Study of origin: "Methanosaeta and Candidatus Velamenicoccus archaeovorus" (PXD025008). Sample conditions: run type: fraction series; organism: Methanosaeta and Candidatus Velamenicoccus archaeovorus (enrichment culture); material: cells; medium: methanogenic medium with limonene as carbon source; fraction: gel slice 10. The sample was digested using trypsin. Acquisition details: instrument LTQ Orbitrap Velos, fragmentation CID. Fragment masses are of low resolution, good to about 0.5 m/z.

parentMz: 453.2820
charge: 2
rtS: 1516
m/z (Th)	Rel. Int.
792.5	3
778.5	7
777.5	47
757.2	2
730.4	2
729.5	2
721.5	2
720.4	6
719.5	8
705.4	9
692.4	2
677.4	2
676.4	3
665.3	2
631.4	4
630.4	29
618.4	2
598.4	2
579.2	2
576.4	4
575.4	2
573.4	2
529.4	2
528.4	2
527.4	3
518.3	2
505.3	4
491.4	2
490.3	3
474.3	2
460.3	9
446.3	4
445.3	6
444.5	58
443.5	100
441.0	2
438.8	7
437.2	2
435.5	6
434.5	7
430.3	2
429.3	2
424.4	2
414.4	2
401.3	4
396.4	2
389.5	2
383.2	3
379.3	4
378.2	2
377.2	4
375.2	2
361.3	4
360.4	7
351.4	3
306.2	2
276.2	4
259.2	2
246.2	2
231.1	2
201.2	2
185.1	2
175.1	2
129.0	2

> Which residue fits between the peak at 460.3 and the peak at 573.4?
Gap 113.1: leucine or isoleucine (L/I), residue mass 113.1.

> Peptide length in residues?
The peptide has 8 residues.

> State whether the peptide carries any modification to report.
No, there is none to report.

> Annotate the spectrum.
777.5 = y7, 630.4 = y6, 460.3 = y4, 778.5 = y7 iso1, 631.4 = y6 iso1, 276.2 = b2, 446.3 = b4, 527.4 = b5-H2O, 175.1 = y1, 259.2 = b2-NH3, 573.4 = y5

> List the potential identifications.
KFGIVVSR 98%

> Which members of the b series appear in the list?
b2 and b4.

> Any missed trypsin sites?
Total missed: 1 (after K1).

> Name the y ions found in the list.
y1, y4, y5, y6 and y7.

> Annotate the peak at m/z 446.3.
The ion b4 accounts for m/z 446.3: the first 4 residues (KFGI), charge 1+.